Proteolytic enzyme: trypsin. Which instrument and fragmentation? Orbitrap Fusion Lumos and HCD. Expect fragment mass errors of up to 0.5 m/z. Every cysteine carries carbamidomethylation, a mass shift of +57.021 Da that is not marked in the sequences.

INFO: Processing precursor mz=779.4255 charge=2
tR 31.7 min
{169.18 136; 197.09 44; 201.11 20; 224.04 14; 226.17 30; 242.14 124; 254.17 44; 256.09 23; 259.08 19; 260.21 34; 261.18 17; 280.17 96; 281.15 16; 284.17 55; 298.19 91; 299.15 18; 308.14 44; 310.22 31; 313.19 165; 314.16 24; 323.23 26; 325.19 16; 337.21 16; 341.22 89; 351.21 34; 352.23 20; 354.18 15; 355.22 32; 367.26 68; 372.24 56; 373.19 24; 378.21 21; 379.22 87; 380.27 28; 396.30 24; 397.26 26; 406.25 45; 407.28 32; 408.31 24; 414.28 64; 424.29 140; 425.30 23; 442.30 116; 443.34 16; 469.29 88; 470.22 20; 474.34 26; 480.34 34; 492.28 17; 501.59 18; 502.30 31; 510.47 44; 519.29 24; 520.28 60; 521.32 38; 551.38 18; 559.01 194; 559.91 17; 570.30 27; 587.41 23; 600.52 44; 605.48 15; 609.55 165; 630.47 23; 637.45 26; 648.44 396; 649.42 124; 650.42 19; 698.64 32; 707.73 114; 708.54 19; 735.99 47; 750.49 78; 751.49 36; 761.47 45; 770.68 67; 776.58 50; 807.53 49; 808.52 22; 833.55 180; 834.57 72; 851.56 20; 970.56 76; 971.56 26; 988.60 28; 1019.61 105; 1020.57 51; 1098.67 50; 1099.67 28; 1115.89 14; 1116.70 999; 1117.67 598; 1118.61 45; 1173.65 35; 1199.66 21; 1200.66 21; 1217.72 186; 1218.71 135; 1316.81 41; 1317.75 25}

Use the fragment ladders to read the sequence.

Converting the precursor at m/z 779.4255 (2+) to neutral mass gives 1556.836 Da.

y series, read from the C-terminus, beginning at water plus a proton (19.018):
y2 310.22: +291.20 = possibly C(+57.02) + M, or K/Q + Y (order not shown)
y3 367.26: +57.04 = G
y4 480.34: +113.08 = L/I
y5 551.38: +71.04 = A
y6 648.44: +97.06 = P
y7 776.58: +128.14 = K/Q
y8 833.55: +56.97 = G
y9 1019.61: +186.06 = W
y10 1116.70: +97.09 = P
y11 1217.72: +101.02 = T
y12 1316.81: +99.09 = V
Last y ion to whole peptide (MH+): 241.03 = possibly K/Q + L/I (order not shown)

Series: b; read from: N-terminus; start: a proton (1.007):
b? 242.14: +241.13 = possibly K/Q + L/I (order not shown)
b? 341.22: +99.08 = V
b? 442.30: +101.08 = T

From these steps alone: {241.13}VTPWG(K/Q)PALG{291.20}. L = Leu or Ile.

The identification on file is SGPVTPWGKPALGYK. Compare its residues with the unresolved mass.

The gap of 241.13 is SGP, calculated 241.106.
The gap of 291.20 is YK, calculated 291.158.
The peptide's calculated mass is 1556.835 Da.

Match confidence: very strong, 99%
What each peak is: [(310.22, "y2"), (367.26, "y3"), (480.34, "y4"), (551.38, "y5"), (648.44, "y6"), (776.58, "y7"), (833.55, "y8"), (1019.61, "y9"), (510.47, "y9++"), (1116.70, "y10"), (559.01, "y10++"), (1217.72, "y11"), (609.55, "y11++"), (1316.81, "y12"), (707.73, "y13++"), (735.99, "y14++"), (242.14, "b3"), (341.22, "b4"), (442.30, "b5"), (630.47, "y6-H2O"), (1098.67, "y10-H2O"), (1199.66, "y11-H2O"), (1200.66, "y11-NH3"), (323.23, "b4-H2O"), (424.29, "b5-H2O"), (1173.65, "b12-H2O"), (313.19, "a4"), (414.28, "a5"), (443.34, "b5 isotope"), (649.42, "y6 isotope"), (834.57, "y8 isotope"), (1020.57, "y9 isotope"), (1117.67, "y10 isotope"), (1218.71, "y11 isotope"), (1317.75, "y12 isotope")]